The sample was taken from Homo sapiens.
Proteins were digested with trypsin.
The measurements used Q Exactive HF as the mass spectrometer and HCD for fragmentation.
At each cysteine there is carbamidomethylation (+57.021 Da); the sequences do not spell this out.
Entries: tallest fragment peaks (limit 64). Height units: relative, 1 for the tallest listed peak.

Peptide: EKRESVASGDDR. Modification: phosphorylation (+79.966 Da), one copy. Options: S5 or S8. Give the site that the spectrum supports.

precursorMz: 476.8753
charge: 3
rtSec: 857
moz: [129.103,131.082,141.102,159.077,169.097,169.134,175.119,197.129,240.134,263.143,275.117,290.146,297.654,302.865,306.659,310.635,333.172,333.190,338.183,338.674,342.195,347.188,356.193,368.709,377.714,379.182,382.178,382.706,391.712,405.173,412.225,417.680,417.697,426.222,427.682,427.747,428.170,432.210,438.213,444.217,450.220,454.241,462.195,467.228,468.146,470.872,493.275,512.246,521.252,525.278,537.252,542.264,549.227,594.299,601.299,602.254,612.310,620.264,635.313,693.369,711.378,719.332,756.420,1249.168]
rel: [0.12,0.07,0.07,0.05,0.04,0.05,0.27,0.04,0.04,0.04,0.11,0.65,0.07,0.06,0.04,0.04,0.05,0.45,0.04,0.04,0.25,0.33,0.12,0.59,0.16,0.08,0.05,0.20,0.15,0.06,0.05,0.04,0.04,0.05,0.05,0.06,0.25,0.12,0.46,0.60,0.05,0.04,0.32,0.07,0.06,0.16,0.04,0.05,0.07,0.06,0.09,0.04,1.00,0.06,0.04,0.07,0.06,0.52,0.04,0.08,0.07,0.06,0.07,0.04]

The assignment to S5 agrees with y_5²⁺ at 275.117, y_5 at 549.227 and y_6 at 620.264, while the assignment to S8 does not. The modification is on S5: EKRES[Phospho]VASGDDR.

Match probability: 99%
Annotation:
- y_1, 175.119
- y_2, 290.146
- y_3, 405.173
- y_4, 462.195
- y_5, 549.227
- y_5²⁺, 275.117
- y_6, 620.264
- y_6²⁺, 310.635
- y_7, 719.332
- y_6-H2O, 602.254
- y_10-H3PO4²⁺, 537.252
- y_11-H3PO4²⁺, 601.299
- b_2-H2O, 240.134
- b_4-H2O, 525.278
- b_4-H2O²⁺, 263.143
- b_5-H3PO4, 612.310
- b_5-H3PO4²⁺, 306.659
- b_6-H3PO4, 711.378
- b_6-H3PO4²⁺, 356.193
- b_7-H3PO4²⁺, 391.712
- b_10-H3PO4²⁺, 521.252
- precursor-H3PO4³⁺, 444.217
- precursor-H2O³⁺, 470.872
- internal AS-CO, 131.082
- internal AS, 159.077